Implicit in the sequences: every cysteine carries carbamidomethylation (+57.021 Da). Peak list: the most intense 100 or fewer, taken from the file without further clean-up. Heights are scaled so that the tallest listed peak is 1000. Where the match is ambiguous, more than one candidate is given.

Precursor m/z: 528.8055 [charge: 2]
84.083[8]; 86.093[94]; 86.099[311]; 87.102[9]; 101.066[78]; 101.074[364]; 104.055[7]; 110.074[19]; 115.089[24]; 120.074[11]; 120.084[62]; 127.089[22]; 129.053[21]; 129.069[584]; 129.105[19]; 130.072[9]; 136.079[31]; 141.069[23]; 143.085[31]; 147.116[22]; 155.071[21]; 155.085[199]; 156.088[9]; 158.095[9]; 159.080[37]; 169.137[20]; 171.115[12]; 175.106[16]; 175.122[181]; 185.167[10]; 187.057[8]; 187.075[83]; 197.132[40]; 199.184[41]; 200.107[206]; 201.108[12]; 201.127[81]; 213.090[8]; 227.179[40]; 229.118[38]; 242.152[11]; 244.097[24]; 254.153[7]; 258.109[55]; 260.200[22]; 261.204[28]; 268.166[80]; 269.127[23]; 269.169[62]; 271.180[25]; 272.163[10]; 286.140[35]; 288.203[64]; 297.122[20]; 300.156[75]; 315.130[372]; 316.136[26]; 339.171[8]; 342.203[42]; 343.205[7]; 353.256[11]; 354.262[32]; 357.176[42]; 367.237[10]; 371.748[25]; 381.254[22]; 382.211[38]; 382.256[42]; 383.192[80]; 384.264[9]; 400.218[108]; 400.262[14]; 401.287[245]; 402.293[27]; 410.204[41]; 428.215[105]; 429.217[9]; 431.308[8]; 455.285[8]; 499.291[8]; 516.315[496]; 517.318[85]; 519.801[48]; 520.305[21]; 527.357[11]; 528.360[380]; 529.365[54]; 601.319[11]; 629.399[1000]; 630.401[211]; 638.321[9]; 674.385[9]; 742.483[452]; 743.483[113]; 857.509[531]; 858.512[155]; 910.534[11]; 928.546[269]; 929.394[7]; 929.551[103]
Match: GAADILDLIR
Chance of being right: 99%
Molecular formula: C46H81N13O15
Theoretical neutral mass: 1055.5975 Da
Bonds covered: 7 of 9
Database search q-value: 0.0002
Source protein: NAD(P)/FAD-dependent oxidoreductase (EHO51_13505, A0A3G8M709)
Location: 379-388
Peak annotations: 158.095 [y1-NH3], 229.118 [int(DI)], 258.109 [int(AAD)], 271.180 [y2-NH3], 288.203 [y2], 297.122 [b4-H2O], 300.156 [int(ADI)], 315.130 [b4], 316.136 [b4+i], 342.203 [int(DIL)], 343.205 [int(DIL)+i], 371.748 [y6^2], 384.264 [y3-NH3], 400.218 [a5], 401.287 [y3], 402.293 [y3+i], 410.204 [b5-H2O], 428.215 [b5], 429.217 [b5+i], 455.285 [int(ILDL)], 499.291 [y4-NH3], 516.315 [y4], 517.318 [y4+i], 519.801 [precursor-H2O^2], 520.305 [precursor-H2O^2+i], 629.399 [y5], 630.401 [y5+i], 638.321 [b7-H2O], 742.483 [y6], 743.483 [y6+i], 857.509 [y7], 858.512 [y7+i], 910.534 [y8-H2O], 928.546 [y8], 929.551 [y8+i]

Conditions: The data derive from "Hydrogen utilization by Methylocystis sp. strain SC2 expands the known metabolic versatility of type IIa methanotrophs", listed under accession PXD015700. The origin of the sample is Methylocystis hydrogenophila. Sample details: strain: SC2; material: cells. The protease here was trypsin. Instrument: Q Exactive.